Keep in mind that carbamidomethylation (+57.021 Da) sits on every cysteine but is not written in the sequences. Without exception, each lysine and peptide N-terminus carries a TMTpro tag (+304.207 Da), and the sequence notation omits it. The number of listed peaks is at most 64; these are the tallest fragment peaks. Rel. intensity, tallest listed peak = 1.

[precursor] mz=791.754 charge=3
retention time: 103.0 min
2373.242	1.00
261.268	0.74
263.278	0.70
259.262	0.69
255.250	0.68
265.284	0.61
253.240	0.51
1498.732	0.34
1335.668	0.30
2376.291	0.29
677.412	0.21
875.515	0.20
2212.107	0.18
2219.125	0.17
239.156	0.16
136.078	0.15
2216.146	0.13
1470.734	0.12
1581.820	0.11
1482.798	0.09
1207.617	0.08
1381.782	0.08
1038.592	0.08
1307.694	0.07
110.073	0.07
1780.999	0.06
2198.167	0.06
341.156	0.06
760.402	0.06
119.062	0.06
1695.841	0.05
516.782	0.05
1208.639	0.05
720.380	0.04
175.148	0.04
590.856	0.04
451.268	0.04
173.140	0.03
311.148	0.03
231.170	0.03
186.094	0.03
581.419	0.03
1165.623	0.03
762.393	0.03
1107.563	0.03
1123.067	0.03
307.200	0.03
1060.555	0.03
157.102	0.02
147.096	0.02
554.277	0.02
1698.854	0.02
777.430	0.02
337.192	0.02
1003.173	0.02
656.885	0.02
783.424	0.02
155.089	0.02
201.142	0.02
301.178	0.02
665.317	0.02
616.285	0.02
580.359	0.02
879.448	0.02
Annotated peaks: y2 580.359, y3 677.412, y5 875.515, y6 1038.592, b5 777.430, b7 1060.555, b8 1207.617, b9 1335.668, b10 1498.732, b5-NH3 760.402, a10 1470.734, parent 2373.242, Y immonium 136.078
Proposed peptide: SRGDGPWFQYPTPEK (near certain)
PTMs: only the fixed ones
Chemical formula: C97[13C]14H163N23[15N]4O30
Calculated mass: 2372.2410 Da
Explained intensity: 29%
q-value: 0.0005
Precursor neutral mass: 2372.240 Da
Stretches of unproven order: S1-G5, P6-W7, P11-T12, E14-K15

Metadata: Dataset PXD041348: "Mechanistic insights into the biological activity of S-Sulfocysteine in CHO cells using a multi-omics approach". Species of origin: Cricetulus griseus. Experimental condition: run type: fraction series; strain: CHO-K1 GS; material: cells; extract: tryptic peptides, high pH reversed-phase fraction; fraction: fraction 3. Digestion of the proteins employed trypsin. Mass spectrometer: timsTOF Pro.